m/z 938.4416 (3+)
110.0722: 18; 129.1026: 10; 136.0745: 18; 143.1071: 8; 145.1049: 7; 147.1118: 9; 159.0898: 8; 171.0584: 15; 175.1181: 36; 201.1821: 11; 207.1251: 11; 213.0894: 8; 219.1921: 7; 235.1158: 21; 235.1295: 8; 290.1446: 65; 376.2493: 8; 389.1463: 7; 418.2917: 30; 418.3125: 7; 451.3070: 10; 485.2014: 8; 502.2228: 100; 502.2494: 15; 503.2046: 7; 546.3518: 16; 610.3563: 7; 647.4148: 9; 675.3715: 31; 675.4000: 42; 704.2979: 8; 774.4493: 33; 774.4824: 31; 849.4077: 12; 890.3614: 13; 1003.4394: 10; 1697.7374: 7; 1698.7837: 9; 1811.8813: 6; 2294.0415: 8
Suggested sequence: [+304.2054]-LQEVPHEGPMC[+57.0215]DLLWSDPDDR
Estimated confidence: very strong
PTMs: an iTRAQ 8-plex tag on the N-terminus and carbamidomethylation on C11 | Molecular formula: C114[13C]7H185N32[15N]O40S2 | Monoisotopic mass: 2812.3103 Da | Precursor error: -2.6 ppm | Intensity explained: 57% | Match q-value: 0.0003 | Precursor neutral mass: 2812.303 Da
Fragment assignments:
- imm H, 110.0722
- imm W, 159.0898
- y1, 175.1181
- int(PH-CO), 207.1251
- int(PH), 235.1158
- y2, 290.1446
- int(C[+57.0215]DL), 389.1463
- b1, 418.2917
- y4-NH3, 485.2014
- y4, 502.2228
- b2, 546.3518
- b3, 675.4000
- b12++, 849.4077
- y7, 890.3614
- y8, 1003.4394

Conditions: Taxonomy: Felis catus. Protease: trypsin. The data come from TripleTOF 5600.